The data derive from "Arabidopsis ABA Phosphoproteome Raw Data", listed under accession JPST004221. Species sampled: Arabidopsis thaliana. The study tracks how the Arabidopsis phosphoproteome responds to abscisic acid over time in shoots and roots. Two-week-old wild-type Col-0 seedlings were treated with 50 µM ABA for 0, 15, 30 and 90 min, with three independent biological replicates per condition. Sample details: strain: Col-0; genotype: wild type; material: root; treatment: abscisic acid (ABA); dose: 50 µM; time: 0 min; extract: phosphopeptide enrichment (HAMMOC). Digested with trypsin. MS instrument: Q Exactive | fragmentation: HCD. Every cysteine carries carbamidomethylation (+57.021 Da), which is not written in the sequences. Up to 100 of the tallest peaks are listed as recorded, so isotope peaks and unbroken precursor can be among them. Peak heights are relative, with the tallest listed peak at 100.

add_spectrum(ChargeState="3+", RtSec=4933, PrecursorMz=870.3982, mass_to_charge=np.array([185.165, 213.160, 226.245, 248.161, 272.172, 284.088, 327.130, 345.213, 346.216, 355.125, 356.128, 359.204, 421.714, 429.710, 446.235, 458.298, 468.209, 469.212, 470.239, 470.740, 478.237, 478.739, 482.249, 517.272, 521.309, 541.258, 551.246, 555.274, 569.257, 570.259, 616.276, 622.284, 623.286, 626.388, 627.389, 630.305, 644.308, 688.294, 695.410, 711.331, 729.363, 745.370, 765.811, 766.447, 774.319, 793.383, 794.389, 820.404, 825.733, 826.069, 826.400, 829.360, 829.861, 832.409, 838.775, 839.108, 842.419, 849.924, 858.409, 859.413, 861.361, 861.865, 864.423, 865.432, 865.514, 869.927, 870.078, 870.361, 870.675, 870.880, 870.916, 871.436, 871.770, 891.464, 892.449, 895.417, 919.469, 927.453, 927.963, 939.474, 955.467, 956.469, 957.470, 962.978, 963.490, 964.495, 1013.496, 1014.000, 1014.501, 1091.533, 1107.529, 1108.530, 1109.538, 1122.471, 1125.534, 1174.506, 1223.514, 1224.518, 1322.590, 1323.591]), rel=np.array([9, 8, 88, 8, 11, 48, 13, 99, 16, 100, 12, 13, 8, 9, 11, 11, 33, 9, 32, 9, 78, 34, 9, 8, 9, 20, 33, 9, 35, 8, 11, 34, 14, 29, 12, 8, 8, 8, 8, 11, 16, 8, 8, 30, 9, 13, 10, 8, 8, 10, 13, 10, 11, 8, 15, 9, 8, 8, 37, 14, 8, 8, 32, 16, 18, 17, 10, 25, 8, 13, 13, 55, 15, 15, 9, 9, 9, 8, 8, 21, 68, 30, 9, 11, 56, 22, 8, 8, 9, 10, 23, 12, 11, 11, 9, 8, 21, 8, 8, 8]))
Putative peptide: LVDQCLESNDNSDGVVAS[Phospho]PALPTK [confident, 99%]
Mods: phosphorylation on S18
Formula: C105H174N29O44PS
Calculated monoisotopic mass: 2608.1728 Da
Mass error: -0.0 ppm
Explained intensity: 26%
Backbone bonds with an ion: 12 of 23
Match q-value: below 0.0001
Measured neutral mass: 2608.173 Da
Order taken from the database: L1-V2, D3-C5, S8-D10, N11-V15, P19-A20, T23-K24
Fragment matches:
- y2, 248.161
- y3, 345.213
- y4, 458.298
- y6, 626.388
- y7, 793.383
- y8, 864.423
- y9, 963.490
- y9^2, 482.249
- b2, 213.160
- b5, 616.276
- b6, 729.363
- b7, 858.409
- b10, 1174.506
- y7-H3PO4, 695.410
- y8-H3PO4, 766.447
- y9-H3PO4, 865.514
- a2, 185.165
- y3 isotope, 346.216
- y6 isotope, 627.389
- y7 isotope, 794.389
- b7 isotope, 859.413
- y8 isotope, 865.432
- y9 isotope, 964.495